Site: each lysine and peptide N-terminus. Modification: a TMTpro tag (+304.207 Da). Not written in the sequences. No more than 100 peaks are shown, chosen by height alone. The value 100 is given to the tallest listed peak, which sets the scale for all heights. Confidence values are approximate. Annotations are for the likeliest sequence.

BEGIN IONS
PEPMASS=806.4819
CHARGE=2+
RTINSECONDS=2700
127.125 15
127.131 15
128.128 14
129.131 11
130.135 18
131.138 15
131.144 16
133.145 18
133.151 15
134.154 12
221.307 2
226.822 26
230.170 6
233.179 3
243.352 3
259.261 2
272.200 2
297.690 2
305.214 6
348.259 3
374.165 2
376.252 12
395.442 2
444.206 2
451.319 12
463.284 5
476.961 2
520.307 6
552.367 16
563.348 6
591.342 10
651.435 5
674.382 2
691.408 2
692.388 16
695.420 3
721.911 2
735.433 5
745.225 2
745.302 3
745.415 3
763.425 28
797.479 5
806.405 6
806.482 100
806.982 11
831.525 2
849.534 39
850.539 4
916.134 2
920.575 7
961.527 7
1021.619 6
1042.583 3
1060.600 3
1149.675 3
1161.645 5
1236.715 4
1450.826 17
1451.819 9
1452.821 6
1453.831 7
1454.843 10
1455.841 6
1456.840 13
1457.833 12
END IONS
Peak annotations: y1 +K = 451.32; y2 +T = 552.37; y3 +V = 651.44; y5 +PT = 849.53; y6 +A = 920.58; y7 +T = 1021.62; y9 +GA = 1149.68; y10 +S = 1236.72; b1 +A = 376.25; b2 +S = 463.28; b3 +G = 520.31; b4 +A = 591.34; b5 +T = 692.39; b6 +A = 763.43; b8 +PT = 961.53; b9 +V = 1060.60; b10 +T = 1161.65; y5-H2O = 831.53; b5-H2O = 674.38; b6-H2O = 745.42; b9-H2O = 1042.58; a1 = 348.26; a4 = 563.35; a6 = 735.43; prec-H2O^2 = 797.48; prec^2 = 806.48; cleaved tag = 305.21; reporter = 127.13; reporter = 127.13; reporter = 128.13; reporter = 129.13; reporter = 130.14; reporter = 131.14; reporter = 131.14; reporter = 133.15; reporter = 133.15; reporter = 134.15; prec^2 M+1 = 806.98; y5 M+1 = 850.54
What it could be:
  ASGATAPTVTK (99%)
Modified residues: only the fixed ones
Matched intensity: 76%
Cleavages seen: 9 of 10
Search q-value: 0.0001
Taxon: Bdellovibrio bacteriovorus
Precursor neutral mass: 1610.949 Da

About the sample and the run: Taxon: Bdellovibrio bacteriovorus HD100. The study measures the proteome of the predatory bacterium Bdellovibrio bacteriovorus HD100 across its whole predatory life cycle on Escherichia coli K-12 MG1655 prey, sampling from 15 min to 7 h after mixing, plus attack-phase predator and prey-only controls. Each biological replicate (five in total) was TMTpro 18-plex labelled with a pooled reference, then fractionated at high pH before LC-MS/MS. Experimental condition: strain: HD100 and K-12 MG1655; material: cell pellet; genotype: wild type; medium: Ca/HEPES buffer. Digestion: trypsin. Which instrument? Orbitrap Fusion Lumos.